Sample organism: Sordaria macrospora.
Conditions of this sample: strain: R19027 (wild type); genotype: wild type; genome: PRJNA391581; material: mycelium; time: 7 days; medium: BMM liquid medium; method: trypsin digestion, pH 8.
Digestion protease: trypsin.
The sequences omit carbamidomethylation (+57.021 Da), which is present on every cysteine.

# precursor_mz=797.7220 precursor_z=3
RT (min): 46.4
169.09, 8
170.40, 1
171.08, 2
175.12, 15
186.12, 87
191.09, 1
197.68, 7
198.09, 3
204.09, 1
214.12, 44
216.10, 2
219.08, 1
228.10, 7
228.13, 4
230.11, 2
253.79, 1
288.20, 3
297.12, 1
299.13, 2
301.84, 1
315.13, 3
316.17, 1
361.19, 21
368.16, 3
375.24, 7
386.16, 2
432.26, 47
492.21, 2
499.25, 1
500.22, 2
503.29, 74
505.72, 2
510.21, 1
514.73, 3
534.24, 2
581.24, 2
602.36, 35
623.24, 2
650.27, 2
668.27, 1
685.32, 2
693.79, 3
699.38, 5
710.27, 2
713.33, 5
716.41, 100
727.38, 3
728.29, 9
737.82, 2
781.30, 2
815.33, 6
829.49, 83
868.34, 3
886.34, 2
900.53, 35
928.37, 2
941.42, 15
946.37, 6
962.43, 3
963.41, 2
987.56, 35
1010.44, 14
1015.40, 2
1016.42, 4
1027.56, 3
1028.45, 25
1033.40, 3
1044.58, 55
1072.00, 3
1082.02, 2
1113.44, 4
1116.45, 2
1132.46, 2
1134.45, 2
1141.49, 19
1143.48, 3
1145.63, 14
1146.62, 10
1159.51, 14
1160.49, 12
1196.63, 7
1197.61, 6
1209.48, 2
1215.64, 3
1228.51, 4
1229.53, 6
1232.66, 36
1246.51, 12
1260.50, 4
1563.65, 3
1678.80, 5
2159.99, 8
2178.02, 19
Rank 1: NVFASGHGGNSMSTGSALNVAGSIR
Est. probability: 0.99
Theoretical neutral mass: 2390.1397 Da; Matched intensity: 83%; Cleavages seen: 18 of 24; Species: Sordaria macrospora; Residues whose order the peaks leave open: N1-V2, A4-H7, G8-N10
What each peak is:
mz,ion
175.12,y1
288.20,y2
375.24,y3
432.26,y4
503.29,y5
602.36,y6
716.41,y7
829.49,y8
900.53,y9
987.56,y10
1044.58,y11
1145.63,y12
1232.66,y13
1678.80,y18
2178.02,y23
214.12,b2
361.19,b3
713.33,b7
941.42,b10
1028.45,b11
514.73,b11^2
1159.51,b12
1246.51,b13
699.38,y7-NH3
1027.56,y11-NH3
1215.64,y13-NH3
2159.99,y23-H2O
1010.44,b11-H2O
505.72,b11-H2O^2
1141.49,b12-H2O
1228.51,b13-H2O
693.79,b15-H2O^2
737.82,b16-NH3^2
186.12,a2
191.09,int(SM-CO)
198.09,int(ASG-H2O)
216.10,int(ASG)
219.08,int(SM)
228.13,int(LN)